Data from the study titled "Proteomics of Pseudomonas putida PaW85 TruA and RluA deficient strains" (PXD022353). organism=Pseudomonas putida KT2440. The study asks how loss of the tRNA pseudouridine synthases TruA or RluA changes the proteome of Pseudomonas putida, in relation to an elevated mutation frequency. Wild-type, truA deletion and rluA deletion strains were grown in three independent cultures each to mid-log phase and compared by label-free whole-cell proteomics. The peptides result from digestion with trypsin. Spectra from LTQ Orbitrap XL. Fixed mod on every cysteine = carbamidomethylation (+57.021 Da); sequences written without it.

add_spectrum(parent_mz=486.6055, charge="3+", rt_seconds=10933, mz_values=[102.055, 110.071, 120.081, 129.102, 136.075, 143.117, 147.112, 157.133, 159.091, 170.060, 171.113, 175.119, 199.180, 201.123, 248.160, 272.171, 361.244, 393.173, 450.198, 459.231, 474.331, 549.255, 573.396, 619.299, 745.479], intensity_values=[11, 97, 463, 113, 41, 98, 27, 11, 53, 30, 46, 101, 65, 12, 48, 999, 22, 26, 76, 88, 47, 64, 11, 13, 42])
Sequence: GLVEQGDWVILTK 0.90
Modified residues: none
Calculated monoisotopic mass: 1456.7926 Da
Precursor mass error: +1.4 ppm
Bond coverage: 6 of 12
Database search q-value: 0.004
From protein: Pyruvate kinase (pykA, Q88N54)
Position in protein: 448-460
Species: Pseudomonas putida
Neutral mass: 1456.795 Da
Order taken from the database: G1-L2, V3-W8
Identified fragments:
m/z 129.102: y1-H2O
m/z 143.117: a2
m/z 159.091: imm. W
m/z 248.160: y2
m/z 474.331: y4
m/z 171.113: b2
m/z 147.112: y1
m/z 361.244: y3
m/z 573.396: y5
m/z 102.055: imm. E